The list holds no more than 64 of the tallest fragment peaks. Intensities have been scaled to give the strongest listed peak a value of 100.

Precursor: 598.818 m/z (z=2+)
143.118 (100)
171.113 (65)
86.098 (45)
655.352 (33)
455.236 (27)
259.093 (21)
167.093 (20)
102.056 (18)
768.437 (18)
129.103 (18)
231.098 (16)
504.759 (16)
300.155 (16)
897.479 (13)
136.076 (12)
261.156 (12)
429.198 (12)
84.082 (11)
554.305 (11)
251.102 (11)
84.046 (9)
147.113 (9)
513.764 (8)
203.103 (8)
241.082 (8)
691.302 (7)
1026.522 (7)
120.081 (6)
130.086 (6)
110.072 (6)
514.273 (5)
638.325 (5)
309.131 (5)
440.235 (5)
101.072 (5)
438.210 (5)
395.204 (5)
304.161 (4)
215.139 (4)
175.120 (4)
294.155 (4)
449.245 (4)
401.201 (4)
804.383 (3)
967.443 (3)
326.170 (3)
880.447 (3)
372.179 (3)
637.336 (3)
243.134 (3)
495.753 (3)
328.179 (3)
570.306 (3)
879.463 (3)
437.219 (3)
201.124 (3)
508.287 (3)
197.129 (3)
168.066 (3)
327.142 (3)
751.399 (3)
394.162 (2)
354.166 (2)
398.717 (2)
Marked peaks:
147.113 y1
261.156 y2
455.236 y3
554.305 y4
655.352 y5
328.179 y5^2+
768.437 y6
897.479 y7
449.245 y7^2+
1026.522 y8
513.764 y8^2+
570.306 y9^2+
171.113 b2
300.155 b3
429.198 b4
129.103 y1-H2O
130.086 y1-NH3
438.210 y3-NH3
637.336 y5-H2O
638.325 y5-NH3
879.463 y7-H2O
880.447 y7-NH3
440.235 y7-H2O^2+
504.759 y8-H2O^2+
143.118 a2
401.201 a4
197.129 int IT-H2O
201.124 int TV
215.139 int IT
231.098 int EE-CO
241.082 int EE-H2O
243.134 int LE
259.093 int EE
294.155 int VH[Carbamidomethyl]
309.131 int H[Carbamidomethyl]N
354.166 int LEE-H2O
372.179 int LEE
395.204 int TVH[Carbamidomethyl]
508.287 int ITVH[Carbamidomethyl]
84.046 Imm-E-H2O
84.082 Imm-K-NH3
86.098 Imm-L/I
102.056 Imm-E
110.072 Imm-H
Suggested sequence: GLEEITVH[Carbamidomethyl]NK
Probability correct: 0.90
Modifications: carbamidomethylation on H8
Chemical formula: C51H85N15O18
Calculated mass: 1195.6197 Da
Matched intensity: 84%
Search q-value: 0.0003
Protein match: Kinesin-like protein KIF11 (KIF11, P52732)
Position in protein: 198-207
Organism: Homo sapiens
Residues the ladder does not order: none

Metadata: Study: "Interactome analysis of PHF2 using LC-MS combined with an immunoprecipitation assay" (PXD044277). Species: Homo sapiens. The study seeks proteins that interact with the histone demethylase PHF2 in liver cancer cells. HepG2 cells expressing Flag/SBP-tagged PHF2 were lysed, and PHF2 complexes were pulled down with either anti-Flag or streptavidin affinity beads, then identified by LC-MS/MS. Sample conditions: strain: HepG2; material: cells; genotype: overexpression of Flag/SBP-tagged PHF2; extract: anti-Flag affinity pull-down; treatment: bait: Flag/SBP-PHF2. The digestion used trypsin. MS instrument: Q Exactive | fragmentation: HCD.